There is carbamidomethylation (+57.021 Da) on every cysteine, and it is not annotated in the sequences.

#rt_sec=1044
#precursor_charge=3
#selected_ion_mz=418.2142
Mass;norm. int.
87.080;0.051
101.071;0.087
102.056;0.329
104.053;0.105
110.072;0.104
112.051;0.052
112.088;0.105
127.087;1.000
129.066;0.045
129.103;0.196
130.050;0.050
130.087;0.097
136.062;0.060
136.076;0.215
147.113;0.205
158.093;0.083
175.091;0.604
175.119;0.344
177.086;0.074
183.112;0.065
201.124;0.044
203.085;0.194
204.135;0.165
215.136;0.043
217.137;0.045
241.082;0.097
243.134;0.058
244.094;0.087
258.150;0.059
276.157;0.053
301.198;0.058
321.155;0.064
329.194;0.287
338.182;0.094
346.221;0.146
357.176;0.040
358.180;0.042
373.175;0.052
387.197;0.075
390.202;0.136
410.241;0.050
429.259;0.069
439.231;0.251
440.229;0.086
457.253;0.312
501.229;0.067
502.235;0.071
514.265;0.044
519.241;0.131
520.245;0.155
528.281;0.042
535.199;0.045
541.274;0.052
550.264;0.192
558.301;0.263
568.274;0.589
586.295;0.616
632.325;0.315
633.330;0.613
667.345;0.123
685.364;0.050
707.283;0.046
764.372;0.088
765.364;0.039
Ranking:
  RTAQEVETYR | 99%
Calculated mass: 1251.6208 Da | Error: +0.0 ppm | Bond coverage: 7 of 9 | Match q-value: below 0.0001 | Protein: Probable ATP-dependent RNA helicase DDX5 (DDX5, P17844) | Position in protein: 68-77 | Species: Homo sapiens | Precursor neutral mass: 1251.621 Da | Residues the ladder does not order: R1-A3
Labelled peaks: 175.119 (y1); 338.182 (y2); 439.231 (y3); 568.274 (y4); 667.345 (y5); 329.194 (b3); 457.253 (b4); 586.295 (b5); 685.364 (b6); 158.093 (y1-NH3); 321.155 (y2-NH3); 550.264 (y4-H2O); 440.229 (b4-NH3); 301.198 (a3); 429.259 (a4); 558.301 (a5); 357.176 (int(QEV)); 101.071 (immonium Q); 102.056 (immonium E); 112.088 (immonium R-NH3); 136.076 (immonium Y)

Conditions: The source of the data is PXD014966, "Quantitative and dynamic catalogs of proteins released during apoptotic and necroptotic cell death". Source organism: Homo sapiens. Urea denaturation and sonication, DTT reduction, iodoacetamide alkylation, LysC/trypsin overnight digestion, C18 StageTip cleanup; label-free LC-MS/MS on Orbitrap instruments. Proteolysis was carried out with trypsin. Peptides were fragmented with HCD.